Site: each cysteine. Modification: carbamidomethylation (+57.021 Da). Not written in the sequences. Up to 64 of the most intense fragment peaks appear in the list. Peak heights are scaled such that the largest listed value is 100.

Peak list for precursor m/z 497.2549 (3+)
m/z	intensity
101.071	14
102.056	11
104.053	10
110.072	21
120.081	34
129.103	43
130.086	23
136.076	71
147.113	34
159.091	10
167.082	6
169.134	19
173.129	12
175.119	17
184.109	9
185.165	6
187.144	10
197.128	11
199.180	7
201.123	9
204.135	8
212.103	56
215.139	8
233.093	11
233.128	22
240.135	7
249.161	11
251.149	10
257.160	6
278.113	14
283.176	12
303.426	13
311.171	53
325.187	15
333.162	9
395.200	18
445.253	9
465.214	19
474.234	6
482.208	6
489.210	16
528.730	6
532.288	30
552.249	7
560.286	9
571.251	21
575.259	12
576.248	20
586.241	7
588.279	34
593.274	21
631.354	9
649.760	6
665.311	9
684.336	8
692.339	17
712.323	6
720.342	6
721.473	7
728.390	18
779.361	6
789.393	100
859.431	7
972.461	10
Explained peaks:
101.071	imm Q
129.103	y(1)-H2O
130.086	y(1)-NH3
136.076	imm Y
147.113	y(1)
169.134	PV-CO internal
184.109	NP-CO internal
197.128	PV internal
204.135	y(2)
212.103	NP internal
278.113	b(2)
311.171	PNV internal
325.187	PVQ internal
395.200	y(7)^2+
465.214	y(4)
489.210	b(4)
560.286	a(5)
571.251	b(5)-NH3
575.259	y(5)-H2O
576.248	y(5)-NH3
588.279	b(5)
593.274	y(5)
684.336	b(6)-NH3
692.339	y(6)
789.393	y(7)
Interpretation: YNPNVLPVQCTGK 99%
Mods: only the fixed ones | Molecular formula: C65H104N18O20S | Calculated mass: 1488.7395 Da | Matched intensity: 61% | Backbone bonds with an ion: 9 of 12 | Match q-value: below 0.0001 | Protein: Sodium/potassium-transporting ATPase subunit beta-1 (ATP1B1, P05026) | Protein's organism: Homo sapiens | Measured neutral mass: 1488.743 Da

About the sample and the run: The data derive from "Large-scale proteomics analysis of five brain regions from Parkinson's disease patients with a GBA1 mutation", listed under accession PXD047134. Derived from Homo sapiens. Recorded for this sample: material: brain tissue; clinical group: idiopathic Parkinson's disease. Digestion of the proteins employed trypsin. Acquisition details: instrument Q Exactive HF, fragmentation HCD.